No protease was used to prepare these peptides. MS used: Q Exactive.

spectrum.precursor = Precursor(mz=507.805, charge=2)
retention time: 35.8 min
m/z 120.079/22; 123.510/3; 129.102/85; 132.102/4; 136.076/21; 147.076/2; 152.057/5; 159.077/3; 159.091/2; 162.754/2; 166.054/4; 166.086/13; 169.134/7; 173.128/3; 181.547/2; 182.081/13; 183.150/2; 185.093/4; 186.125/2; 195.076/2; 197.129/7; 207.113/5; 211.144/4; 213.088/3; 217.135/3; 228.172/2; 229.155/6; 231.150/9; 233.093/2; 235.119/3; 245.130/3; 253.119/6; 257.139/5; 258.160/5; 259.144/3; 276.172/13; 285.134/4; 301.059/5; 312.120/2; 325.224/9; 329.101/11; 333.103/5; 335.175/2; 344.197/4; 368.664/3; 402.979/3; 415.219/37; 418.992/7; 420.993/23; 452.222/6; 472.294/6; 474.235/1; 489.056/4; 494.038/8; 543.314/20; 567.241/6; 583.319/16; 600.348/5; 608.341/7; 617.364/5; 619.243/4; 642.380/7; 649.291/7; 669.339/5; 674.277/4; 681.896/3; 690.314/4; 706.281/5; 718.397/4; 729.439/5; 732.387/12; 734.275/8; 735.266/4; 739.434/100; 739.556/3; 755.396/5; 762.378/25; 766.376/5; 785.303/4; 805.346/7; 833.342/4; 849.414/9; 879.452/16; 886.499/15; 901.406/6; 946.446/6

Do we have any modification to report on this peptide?
None to report.

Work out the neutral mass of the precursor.
Result 1013.595 Da; calc: (m/z − 1.00728) × 2.

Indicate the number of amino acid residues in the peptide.
The peptide has 9 residues.

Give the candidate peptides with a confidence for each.
KFPVKPADL [confident, 99%]

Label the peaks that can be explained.
120.08 F immonium
132.10 y_1
258.16 b_2-18
259.14 b_2-17
276.17 b_2
325.22 PVK internal
344.20 FPV internal
415.22 y_4
472.29 b_4
543.31 y_5
608.34 PVKPAD internal
642.38 y_6
739.43 y_7
886.50 y_8

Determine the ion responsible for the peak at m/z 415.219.
At m/z 415.219 the ion is y_4, which denotes the last 4 residues (PADL), charge 1+.

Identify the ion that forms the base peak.
Peak m/z 739.434 -> y_7: the last 7 residues (PVKPADL), charge 1+.

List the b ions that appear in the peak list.
b2 and b4.